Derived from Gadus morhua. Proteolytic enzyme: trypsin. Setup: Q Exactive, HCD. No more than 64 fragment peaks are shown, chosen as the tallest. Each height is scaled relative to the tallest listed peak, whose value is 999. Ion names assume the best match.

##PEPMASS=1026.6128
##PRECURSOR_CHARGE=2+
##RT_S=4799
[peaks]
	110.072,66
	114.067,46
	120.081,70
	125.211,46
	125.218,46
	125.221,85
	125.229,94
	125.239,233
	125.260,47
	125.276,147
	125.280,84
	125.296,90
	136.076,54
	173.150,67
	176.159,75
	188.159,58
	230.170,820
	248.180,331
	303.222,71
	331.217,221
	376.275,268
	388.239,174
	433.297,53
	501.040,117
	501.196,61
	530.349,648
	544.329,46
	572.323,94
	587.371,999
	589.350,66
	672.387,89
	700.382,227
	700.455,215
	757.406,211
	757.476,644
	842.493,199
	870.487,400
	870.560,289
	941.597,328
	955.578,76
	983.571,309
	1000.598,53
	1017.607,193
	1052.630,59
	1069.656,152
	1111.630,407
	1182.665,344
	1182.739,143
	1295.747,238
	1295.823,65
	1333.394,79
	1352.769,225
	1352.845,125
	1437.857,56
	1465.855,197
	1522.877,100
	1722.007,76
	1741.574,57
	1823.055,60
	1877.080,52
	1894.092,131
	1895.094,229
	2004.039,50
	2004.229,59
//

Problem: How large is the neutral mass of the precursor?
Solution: Evaluating 2 × (m/z − 1.00728) gives 2051.211 Da.

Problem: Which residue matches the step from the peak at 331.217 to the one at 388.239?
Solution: Measured gap 57.022 versus residue mass 57.021: a match to glycine (G).

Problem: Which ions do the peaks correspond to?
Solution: y4 587.371, cleaved tag 230.170, y3 530.349, y6 757.476, b9 1111.630, b7 870.487, b10 1182.665, y8 941.597, b8 983.571, y7 870.560, y1 376.275, b11 1295.747, b5 700.382, b12 1352.769, b1 331.217, y5 700.455, b6 757.406, a7 842.493, b13 1465.855, precursor-H2O(2+) 1017.607, b2 388.239, y9 1069.656, y10 1182.739, y12 1352.845, b14 1522.877, b4 572.323, a5 672.387, y16 1722.007, a8 955.578, a1 303.222, y11 1295.823, y9-NH3 1052.630, a13 1437.857, y2 433.297, a4 544.329

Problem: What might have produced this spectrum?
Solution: (+229.16)-TGPSQGLLQALGLGPGK(+229.16) (prob. 99%)